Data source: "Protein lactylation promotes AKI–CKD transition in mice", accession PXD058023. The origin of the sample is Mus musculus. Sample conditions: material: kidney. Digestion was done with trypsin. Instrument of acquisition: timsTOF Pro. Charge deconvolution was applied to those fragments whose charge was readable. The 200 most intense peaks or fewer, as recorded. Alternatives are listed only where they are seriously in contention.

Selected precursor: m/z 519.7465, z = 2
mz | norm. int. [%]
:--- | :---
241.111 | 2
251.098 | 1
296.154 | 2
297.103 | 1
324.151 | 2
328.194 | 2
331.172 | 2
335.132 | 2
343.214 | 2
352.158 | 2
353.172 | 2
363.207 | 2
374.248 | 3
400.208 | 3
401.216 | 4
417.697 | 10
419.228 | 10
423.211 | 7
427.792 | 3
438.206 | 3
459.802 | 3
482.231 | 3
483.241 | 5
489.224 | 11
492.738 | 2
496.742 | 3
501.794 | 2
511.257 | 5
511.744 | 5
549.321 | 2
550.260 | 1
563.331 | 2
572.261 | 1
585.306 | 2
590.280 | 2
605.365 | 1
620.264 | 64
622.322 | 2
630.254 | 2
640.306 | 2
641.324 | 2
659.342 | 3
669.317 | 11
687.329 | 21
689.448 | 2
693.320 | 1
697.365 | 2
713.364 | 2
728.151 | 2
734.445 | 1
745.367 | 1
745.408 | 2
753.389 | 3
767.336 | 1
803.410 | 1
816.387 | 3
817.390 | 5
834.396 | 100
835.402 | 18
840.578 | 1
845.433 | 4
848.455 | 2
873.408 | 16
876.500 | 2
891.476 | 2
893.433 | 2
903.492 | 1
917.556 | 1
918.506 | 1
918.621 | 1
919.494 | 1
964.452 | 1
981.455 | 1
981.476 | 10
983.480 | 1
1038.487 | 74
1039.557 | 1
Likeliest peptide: GFK[+86.0368]MHWF
Confidence: fairly confident
Modified residues: hydroxyisobutyrylation on K3; Molecular formula: C52H67N11O10S; Precursor error: -0.8 ppm; Share of listed intensity explained: 70%; Backbone bonds with an ion: 6 of 6; Protein match: Cubilin (Cubn, Q9JLB4); Termini: one end was not made by the enzyme
Peaks accounted for:
mz,ion
401.216,b3-H2O+
417.697,y5++
419.228,b3+
483.241,K[+86.0368]MH internal
489.224,y3+
620.264,y4+
669.317,b5-H2O+
687.329,b5+
834.396,y5+
835.402,y5+ 13C
873.408,b6+
981.455,y6+
1038.487,precursor+